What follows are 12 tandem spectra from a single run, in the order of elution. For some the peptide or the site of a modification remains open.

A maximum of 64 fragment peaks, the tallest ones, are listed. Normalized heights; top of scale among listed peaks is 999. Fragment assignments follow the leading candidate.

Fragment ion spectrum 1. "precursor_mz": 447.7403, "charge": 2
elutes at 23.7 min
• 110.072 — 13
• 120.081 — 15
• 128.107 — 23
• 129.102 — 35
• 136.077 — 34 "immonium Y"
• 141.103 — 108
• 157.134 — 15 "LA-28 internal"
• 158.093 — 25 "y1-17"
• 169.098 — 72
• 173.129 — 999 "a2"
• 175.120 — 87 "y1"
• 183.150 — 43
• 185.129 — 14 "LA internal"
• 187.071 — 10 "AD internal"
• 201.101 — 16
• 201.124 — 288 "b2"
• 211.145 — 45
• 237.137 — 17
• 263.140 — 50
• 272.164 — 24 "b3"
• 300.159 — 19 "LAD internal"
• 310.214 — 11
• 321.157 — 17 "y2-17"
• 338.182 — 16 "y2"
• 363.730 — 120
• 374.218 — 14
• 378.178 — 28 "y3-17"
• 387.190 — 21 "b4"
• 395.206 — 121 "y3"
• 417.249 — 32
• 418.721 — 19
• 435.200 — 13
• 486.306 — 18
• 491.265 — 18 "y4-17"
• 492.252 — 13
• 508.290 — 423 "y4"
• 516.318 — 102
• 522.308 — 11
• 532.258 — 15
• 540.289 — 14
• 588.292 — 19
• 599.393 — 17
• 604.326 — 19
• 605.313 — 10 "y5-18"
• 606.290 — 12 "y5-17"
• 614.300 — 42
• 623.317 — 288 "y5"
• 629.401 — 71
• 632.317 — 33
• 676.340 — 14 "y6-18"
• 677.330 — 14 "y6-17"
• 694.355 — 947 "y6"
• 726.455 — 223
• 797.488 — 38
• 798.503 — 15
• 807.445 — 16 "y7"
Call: SLADLGYR
Chance of being right: 99%
Formula: C39H63N11O13
Explained intensity: 73%
Cleavages seen: 7 of 7
Neutral mass: 893.466 Da
Cleavage: one end was not made by the enzyme

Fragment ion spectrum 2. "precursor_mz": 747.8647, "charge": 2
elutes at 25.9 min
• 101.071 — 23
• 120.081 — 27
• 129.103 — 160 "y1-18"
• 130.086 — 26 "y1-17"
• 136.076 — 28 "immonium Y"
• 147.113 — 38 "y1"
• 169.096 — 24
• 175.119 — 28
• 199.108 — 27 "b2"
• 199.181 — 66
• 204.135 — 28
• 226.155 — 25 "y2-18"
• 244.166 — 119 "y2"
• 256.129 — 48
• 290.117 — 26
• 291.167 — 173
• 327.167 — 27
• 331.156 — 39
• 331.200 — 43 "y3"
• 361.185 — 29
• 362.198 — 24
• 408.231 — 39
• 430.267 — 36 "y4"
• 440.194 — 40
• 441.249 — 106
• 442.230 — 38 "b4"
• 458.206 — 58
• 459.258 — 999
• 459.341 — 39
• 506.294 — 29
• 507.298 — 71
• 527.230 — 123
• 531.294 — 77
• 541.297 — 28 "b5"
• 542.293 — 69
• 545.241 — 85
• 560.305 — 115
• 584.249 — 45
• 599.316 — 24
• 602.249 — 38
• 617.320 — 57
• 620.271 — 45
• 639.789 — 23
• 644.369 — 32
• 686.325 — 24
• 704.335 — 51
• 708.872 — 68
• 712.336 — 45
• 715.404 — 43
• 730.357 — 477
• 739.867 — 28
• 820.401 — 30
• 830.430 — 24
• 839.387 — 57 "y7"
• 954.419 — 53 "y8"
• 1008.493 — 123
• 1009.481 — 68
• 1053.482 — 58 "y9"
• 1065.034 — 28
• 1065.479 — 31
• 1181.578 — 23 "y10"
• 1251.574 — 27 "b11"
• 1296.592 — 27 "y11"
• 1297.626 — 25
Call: PTDKVDYMDVSPK
Chance of being right: 90%
Formula: C65H103N15O23S
Explained intensity: 18%
Cleavages seen: 9 of 12
Neutral mass: 1493.715 Da
Cleavage: one end was not made by the enzyme

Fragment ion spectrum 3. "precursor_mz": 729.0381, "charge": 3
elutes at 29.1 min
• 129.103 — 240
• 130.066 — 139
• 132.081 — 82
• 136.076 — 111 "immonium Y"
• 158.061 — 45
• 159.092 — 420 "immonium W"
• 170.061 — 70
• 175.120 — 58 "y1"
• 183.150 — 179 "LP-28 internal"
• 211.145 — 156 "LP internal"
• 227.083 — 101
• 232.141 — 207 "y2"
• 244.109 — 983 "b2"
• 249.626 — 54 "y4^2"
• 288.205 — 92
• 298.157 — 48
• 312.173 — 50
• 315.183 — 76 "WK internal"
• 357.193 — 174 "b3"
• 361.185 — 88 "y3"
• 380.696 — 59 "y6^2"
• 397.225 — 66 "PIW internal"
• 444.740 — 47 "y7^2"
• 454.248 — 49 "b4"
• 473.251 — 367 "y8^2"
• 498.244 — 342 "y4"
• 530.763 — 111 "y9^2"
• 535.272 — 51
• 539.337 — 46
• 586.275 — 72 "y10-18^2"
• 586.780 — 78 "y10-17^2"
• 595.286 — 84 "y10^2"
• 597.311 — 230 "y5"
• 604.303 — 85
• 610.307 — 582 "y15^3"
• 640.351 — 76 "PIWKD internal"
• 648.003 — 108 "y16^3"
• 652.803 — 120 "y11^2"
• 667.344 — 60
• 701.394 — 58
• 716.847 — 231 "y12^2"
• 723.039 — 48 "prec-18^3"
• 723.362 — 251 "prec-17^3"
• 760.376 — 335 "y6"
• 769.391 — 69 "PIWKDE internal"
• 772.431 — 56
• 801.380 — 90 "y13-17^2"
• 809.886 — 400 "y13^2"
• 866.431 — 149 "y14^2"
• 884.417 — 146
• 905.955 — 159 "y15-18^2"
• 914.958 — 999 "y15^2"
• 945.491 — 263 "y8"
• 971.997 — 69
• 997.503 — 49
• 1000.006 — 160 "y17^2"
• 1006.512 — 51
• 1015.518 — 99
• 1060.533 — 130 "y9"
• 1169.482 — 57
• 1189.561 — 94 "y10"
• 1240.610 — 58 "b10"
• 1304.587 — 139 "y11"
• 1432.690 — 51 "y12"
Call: WGLPIWKDEN[Deamidated]GKYVHEGR
Chance of being right: 99%
Formula: C101H145N27O28
Explained intensity: 83%
Cleavages seen: 17 of 17
Neutral mass: 2184.092 Da

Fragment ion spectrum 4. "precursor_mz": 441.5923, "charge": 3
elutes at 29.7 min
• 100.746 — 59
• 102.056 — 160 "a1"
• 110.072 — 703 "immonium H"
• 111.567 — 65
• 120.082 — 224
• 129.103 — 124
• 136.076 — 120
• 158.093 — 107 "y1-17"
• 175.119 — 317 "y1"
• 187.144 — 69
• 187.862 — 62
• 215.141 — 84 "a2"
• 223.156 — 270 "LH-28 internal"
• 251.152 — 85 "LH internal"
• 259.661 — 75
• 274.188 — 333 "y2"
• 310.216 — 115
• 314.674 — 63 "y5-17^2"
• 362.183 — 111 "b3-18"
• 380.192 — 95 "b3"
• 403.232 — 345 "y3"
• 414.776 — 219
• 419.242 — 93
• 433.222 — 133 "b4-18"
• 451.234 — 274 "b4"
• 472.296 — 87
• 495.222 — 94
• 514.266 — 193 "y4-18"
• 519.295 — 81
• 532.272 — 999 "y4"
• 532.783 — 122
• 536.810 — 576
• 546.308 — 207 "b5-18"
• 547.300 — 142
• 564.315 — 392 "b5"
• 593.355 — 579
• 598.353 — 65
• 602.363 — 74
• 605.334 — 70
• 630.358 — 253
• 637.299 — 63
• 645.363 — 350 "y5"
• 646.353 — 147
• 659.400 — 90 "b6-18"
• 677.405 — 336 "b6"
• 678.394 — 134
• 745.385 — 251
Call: ELHALLLEEVR isolated at M+1
Chance of being right: 99%
Formula: C59H100N16O18
Explained intensity: 59%
Cleavages seen: 8 of 10
Neutral mass: 1321.755 Da (M+1 peak)

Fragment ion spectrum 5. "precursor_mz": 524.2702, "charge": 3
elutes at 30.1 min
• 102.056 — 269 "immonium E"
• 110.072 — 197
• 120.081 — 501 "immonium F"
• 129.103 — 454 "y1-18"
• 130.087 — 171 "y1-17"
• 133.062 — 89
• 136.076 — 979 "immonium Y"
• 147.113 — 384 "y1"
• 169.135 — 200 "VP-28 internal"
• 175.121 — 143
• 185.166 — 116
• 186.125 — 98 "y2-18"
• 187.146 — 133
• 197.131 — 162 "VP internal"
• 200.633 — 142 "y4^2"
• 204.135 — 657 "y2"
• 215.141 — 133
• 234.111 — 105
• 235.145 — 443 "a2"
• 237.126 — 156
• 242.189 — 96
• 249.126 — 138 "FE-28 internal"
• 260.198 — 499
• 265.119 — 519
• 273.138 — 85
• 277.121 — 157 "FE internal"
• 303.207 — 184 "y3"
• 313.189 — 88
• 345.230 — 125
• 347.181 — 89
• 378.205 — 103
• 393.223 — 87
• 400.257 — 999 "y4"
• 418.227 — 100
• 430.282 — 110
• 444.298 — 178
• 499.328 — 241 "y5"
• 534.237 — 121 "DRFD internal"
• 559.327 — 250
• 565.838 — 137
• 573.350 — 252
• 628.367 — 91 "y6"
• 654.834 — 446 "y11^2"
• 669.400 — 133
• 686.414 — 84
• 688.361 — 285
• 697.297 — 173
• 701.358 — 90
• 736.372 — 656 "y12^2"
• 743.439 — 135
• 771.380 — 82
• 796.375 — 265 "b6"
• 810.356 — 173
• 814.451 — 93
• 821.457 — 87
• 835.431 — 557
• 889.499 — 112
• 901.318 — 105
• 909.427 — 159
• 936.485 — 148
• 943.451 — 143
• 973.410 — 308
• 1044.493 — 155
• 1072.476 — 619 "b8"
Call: VYDRFDFEVPVGK
Chance of being right: 99%
Formula: C74H107N17O21
Explained intensity: 55%
Cleavages seen: 9 of 12
Neutral mass: 1569.789 Da
Cleavage: one end was not made by the enzyme

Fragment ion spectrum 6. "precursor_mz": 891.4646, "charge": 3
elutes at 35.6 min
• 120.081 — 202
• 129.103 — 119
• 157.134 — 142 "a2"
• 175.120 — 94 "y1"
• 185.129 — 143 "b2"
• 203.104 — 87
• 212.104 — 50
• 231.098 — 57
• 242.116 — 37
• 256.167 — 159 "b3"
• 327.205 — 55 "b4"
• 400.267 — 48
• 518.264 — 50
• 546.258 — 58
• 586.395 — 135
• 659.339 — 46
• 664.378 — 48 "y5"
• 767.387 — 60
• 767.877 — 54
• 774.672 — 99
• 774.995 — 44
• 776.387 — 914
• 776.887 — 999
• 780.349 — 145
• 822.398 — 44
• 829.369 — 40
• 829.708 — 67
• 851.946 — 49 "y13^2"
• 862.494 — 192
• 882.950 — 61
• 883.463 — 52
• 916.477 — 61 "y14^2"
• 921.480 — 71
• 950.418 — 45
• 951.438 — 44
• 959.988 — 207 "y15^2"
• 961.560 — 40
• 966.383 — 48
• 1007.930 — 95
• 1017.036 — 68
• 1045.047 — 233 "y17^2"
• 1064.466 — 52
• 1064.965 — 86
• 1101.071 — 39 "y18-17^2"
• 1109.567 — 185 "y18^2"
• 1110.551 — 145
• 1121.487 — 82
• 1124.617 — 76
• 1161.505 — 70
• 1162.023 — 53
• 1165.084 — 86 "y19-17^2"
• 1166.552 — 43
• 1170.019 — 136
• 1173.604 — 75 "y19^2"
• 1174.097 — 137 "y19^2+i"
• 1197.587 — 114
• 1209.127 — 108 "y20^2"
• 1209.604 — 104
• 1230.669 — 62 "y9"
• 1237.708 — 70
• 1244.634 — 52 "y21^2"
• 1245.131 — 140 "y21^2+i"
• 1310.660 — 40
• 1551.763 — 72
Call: ALAAQEGISELTEEHW[Oxidation]KVVNYLR
Chance of being right: 55%
Other candidates: ALAAQEGISELTEEH[Oxidation]WKVVNYLR, 20%; other, 25%
Neutral mass: 2671.372 Da

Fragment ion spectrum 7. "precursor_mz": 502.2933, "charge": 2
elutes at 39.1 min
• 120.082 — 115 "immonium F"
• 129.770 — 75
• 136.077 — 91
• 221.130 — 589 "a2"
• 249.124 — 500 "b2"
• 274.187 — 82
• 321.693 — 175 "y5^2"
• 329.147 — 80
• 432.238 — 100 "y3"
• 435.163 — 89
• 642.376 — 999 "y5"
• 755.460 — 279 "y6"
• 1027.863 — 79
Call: TFLPLAWR
Chance of being right: 75%
Other candidates: other, 25%
Neutral mass: 1002.572 Da

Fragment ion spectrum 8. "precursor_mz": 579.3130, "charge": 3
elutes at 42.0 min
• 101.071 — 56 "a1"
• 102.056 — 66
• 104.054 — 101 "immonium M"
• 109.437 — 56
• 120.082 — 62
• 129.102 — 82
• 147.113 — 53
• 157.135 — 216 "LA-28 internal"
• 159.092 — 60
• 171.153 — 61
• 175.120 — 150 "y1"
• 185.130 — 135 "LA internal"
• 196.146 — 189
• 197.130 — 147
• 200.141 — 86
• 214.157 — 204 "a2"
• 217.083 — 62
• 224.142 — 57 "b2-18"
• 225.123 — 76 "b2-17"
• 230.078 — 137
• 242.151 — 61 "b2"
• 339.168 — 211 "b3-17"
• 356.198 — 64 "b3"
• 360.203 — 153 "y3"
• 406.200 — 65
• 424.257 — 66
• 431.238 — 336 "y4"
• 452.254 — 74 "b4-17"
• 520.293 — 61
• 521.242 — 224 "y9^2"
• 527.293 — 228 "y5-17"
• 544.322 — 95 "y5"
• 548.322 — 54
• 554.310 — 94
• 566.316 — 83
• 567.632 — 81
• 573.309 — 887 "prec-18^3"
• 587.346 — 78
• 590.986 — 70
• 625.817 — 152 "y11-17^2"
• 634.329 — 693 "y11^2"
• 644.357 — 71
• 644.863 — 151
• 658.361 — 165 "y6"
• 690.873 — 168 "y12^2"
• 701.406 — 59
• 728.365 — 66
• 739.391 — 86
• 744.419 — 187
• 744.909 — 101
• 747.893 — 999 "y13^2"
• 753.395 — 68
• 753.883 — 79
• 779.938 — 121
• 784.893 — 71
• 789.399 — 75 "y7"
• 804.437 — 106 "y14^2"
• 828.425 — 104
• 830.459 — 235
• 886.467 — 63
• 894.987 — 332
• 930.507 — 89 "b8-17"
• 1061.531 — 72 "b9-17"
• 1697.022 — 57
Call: QLNILITEMNLAANR plus a sodium ion in place of a proton (+21.982 Da), site not determined
Chance of being right: 90%
Neutral mass: 1734.917 Da

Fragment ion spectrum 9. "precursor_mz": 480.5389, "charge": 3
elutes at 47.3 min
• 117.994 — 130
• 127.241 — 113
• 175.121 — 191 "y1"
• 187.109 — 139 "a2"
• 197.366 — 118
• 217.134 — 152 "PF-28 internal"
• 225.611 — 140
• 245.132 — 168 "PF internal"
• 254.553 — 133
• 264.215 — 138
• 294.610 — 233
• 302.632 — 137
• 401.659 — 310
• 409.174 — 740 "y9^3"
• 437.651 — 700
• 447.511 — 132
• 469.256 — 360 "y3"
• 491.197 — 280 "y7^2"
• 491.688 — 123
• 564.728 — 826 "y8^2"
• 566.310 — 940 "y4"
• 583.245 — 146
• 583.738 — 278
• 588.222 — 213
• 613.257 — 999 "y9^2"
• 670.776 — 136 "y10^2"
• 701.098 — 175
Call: VDPFFDDPFFR and a calcium ion in place of two protons (+37.947 Da), position not fixed by the fragments
Chance of being right: 90%
Neutral mass: 1438.595 Da

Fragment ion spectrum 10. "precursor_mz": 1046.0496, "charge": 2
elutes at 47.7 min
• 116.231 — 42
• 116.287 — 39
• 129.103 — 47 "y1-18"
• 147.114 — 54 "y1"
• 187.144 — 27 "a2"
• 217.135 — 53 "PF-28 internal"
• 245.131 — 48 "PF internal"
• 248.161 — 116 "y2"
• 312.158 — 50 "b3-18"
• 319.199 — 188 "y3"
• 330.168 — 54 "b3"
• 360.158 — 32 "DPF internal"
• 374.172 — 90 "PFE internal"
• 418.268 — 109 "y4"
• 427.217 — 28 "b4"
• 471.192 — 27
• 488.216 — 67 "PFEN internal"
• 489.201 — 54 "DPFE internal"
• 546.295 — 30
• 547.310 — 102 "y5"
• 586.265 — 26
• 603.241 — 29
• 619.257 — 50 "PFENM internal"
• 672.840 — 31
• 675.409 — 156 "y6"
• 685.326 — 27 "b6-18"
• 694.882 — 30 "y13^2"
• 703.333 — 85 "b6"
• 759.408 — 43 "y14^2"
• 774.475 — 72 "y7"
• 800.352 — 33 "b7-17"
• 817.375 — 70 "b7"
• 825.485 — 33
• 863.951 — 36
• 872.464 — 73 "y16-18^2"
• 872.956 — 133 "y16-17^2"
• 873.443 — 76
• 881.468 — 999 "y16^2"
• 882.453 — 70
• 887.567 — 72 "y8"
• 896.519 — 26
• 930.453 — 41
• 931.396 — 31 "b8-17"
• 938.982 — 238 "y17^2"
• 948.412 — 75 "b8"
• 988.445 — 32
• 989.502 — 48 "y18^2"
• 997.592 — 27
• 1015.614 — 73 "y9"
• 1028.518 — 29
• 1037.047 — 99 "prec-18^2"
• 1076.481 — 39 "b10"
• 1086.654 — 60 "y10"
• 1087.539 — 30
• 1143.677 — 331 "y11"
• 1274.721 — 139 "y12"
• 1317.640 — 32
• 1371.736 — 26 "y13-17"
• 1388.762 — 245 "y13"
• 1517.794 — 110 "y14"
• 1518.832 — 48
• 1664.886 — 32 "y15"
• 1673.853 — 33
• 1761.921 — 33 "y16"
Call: LTDPFENMGAQLVKEVATK
Chance of being right: 99%
Formula: C92H151N23O30S
Explained intensity: 86%
Cleavages seen: 18 of 18
Neutral mass: 2090.085 Da
Cleavage: one end was not made by the enzyme

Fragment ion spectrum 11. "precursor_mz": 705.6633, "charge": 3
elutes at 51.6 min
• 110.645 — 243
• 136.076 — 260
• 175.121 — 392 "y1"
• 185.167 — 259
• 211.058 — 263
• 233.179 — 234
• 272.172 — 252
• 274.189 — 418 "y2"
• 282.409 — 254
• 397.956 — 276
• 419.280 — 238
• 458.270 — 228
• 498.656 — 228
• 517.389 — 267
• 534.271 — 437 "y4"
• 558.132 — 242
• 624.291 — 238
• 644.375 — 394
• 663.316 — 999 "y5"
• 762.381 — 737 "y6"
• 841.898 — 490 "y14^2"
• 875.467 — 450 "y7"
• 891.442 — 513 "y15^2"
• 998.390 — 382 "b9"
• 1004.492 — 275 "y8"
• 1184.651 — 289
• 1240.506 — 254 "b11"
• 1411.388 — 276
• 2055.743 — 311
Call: ADM[Oxidation]VDDAELLELVEMEVR and a sodium ion in place of a proton (+21.982 Da), position not fixed by the fragments
Chance of being right: 90%
Neutral mass: 2113.968 Da

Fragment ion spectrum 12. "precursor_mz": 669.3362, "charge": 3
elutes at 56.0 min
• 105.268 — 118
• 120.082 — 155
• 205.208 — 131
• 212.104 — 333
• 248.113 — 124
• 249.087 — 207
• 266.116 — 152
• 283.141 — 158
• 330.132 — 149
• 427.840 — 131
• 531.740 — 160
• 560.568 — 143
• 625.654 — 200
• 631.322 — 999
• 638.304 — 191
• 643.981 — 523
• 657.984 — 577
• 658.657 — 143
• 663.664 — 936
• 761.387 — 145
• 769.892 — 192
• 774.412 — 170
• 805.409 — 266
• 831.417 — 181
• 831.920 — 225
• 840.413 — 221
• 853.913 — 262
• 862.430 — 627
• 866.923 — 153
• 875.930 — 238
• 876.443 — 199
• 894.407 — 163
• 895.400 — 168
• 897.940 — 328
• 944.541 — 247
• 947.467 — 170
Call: unidentified
Neutral mass: 2004.987 Da

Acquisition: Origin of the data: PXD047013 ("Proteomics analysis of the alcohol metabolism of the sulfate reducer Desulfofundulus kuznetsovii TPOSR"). Sample species: Desulfofundulus sp. TPOSR. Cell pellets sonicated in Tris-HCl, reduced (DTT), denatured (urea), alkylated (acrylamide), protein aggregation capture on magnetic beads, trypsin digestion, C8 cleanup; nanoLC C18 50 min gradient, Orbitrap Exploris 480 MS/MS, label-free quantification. The sample: strain: TPOSR (DSM 110707); genome: GCF_011393055.1; material: cells; treatment: lactate (20 mM) as electron donor; time: mid-exponential phase. The protease here was trypsin. Spectra from Orbitrap Exploris 480, fragmentation method HCD.